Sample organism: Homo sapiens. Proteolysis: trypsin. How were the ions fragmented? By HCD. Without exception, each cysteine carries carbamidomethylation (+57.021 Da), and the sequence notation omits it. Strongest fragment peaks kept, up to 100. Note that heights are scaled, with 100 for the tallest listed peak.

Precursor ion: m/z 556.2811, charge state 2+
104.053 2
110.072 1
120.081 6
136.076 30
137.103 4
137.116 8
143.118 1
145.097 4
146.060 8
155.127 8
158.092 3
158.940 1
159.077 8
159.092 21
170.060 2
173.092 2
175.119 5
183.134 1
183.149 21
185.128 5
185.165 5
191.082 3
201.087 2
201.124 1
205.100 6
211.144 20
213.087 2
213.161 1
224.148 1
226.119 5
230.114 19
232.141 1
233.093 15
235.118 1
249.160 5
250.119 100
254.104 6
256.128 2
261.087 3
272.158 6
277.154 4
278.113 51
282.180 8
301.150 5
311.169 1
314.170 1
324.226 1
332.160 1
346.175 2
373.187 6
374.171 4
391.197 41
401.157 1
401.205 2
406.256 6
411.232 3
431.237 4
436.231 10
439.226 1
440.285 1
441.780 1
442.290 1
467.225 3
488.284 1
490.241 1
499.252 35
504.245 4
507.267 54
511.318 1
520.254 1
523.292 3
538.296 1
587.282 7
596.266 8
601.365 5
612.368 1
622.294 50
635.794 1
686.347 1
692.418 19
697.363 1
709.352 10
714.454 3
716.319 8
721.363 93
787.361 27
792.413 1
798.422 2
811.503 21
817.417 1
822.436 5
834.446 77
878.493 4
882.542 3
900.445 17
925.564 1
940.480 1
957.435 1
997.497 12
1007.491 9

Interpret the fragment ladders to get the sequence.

The neutral mass calculated from the precursor m/z 556.2811 and charge 2+ is 1110.548 Da.

We read the y series from the C-terminus, starting from water plus a proton (19.018):
y1 175.119: +156.101 = R
y2 232.141: +57.022 = G
y4 436.231: +204.090 = tentatively F + G, order unknown
y5 507.267: +71.036 = A
y6 622.294: +115.027 = D
y7 721.363: +99.069 = V
y8 834.446: +113.083 = L/I
Delta (MH+ - last y): 277.11 = tentatively N + Y, order unknown

b ions, from the N-terminus, starting at a proton (1.007):
b2 278.113: +277.106 = tentatively N + Y, order unknown
b3 391.197: +113.084 = L/I

Partial sequence: <gap 277.106>LVDA<gap 204.090>GR. Leu and Ile weigh the same, so both are written L.

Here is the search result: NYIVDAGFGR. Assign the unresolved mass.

NY weighs 277.106, for the gap of 277.106.
GF weighs 204.090, for the gap of 204.090.
Total: 1110.546 Da calculated, 1110.548 Da from the precursor.

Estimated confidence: near certain, 99%
Matched peaks: 250.119 = a2 | 721.363 = y7 | 834.446 = y8 | 507.267 = y5 | 278.113 = b2 | 622.294 = y6 | 391.197 = b3 | 136.076 = Y immonium | 436.231 = y4 | 716.319 = b7-NH3 | 587.282 = b5-H2O | 120.081 = F immonium | 373.187 = b3-H2O | 249.160 = internal-YI-CO | 175.119 = y1 | 185.165 = internal-IV-CO | 374.171 = b3-NH3 | 277.154 = internal-YI | 158.092 = y1-NH3 | 261.087 = b2-NH3 | 232.141 = y2 | 490.241 = y5-NH3 | 213.161 = internal-IV | 817.417 = y8-NH3